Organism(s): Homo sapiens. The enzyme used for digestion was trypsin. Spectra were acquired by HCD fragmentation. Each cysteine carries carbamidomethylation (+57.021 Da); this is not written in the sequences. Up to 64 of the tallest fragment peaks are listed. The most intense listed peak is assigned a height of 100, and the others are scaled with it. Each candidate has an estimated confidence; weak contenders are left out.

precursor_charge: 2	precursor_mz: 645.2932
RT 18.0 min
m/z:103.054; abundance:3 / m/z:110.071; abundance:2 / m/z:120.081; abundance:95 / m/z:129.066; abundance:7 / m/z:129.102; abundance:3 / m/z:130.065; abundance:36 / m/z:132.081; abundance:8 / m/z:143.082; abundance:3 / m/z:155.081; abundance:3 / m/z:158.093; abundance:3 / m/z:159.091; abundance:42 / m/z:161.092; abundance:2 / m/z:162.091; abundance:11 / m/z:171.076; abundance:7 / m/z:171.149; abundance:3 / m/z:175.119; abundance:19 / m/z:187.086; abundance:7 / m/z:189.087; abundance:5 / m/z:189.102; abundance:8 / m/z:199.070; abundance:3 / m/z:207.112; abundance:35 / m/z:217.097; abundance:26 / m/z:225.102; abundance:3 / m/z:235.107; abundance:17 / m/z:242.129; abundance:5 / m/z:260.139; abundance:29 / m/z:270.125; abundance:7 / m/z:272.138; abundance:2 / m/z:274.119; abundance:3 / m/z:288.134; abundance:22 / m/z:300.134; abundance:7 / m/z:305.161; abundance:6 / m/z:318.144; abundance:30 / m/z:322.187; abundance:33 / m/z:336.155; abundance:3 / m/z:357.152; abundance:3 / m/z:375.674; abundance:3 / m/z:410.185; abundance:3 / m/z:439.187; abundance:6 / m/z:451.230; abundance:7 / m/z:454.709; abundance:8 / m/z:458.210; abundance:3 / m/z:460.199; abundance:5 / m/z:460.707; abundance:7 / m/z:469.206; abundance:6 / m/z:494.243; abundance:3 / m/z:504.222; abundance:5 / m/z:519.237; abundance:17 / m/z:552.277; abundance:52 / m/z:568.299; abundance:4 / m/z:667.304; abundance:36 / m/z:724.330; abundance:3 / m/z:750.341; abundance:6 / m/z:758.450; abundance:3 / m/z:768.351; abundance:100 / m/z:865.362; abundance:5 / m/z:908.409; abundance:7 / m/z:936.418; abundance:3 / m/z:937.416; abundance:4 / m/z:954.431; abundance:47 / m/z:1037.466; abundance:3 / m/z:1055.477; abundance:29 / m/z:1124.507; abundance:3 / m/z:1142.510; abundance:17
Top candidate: FSTWTN(deam)TEFR
Reliability: 0.99
Alternative assignments: n/a
Modified residues: deamidation on N6
Formula: C59H80N14O19
Theoretical neutral mass: 1288.5724 Da
Mass error: -0.4 ppm
Bonds covered: 9 of 9
Protein: Epoxide hydrolase 1 (EPHX1, P07099)
Position in protein: 329-338
Measured neutral mass: 1288.572 Da
Peak labels:
175.119: y1 +R
322.187: y2 +F
451.230: y3 +E
552.277: y4 +T
667.304: y5 +N(deam)
768.351: y6 +T
954.431: y7 +W
1055.477: y8 +T
1142.510: y9 +S
235.107: b2 +FS
336.155: b3 +T
158.093: y1-NH3
305.161: y2-NH3
750.341: y6-H2O
375.674: y6-H2O++
936.418: y7-H2O
469.206: y7-NH3++
1037.466: y8-H2O
519.237: y8-H2O++
1124.507: y9-H2O
217.097: b2-H2O
318.144: b3-H2O
504.222: b4-H2O
207.112: a2
161.092: internal ST-CO
171.076: internal ST-H2O
189.087: internal ST
260.139: internal TW-CO
270.125: internal TW-H2O
288.134: internal TW
120.081: imm(F)
159.091: imm(W)